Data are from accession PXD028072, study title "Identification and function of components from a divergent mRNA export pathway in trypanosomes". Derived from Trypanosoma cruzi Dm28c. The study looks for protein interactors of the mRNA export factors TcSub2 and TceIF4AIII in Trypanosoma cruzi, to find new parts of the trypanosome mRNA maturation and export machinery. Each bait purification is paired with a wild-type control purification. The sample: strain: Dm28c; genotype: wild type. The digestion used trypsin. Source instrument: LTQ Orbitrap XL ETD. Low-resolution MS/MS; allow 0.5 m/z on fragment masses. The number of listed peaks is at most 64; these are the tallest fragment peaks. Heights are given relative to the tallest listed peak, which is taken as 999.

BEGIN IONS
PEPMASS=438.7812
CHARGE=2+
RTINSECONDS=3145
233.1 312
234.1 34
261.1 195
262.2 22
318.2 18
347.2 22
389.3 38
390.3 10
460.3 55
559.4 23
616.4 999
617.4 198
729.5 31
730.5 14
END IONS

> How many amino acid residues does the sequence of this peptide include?
8 residues long.

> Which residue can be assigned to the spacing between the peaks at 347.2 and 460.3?
A gap of 113.1 fits leucine or isoleucine (L/I), residue mass 113.1.

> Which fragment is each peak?
ion	m/z
a2	233.1
b2	261.1
b3	318.2
y3	347.2
a4	389.3
y4	460.3
y5	559.4
y6	616.4
y6+i	617.4
y7	729.5

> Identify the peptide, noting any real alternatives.
FLGVLTVK
Estimated confidence: near certain, 99%
Competing matches: none close

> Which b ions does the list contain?
b2 and b3.

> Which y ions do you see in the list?
y3, y4, y5, y6 and y7.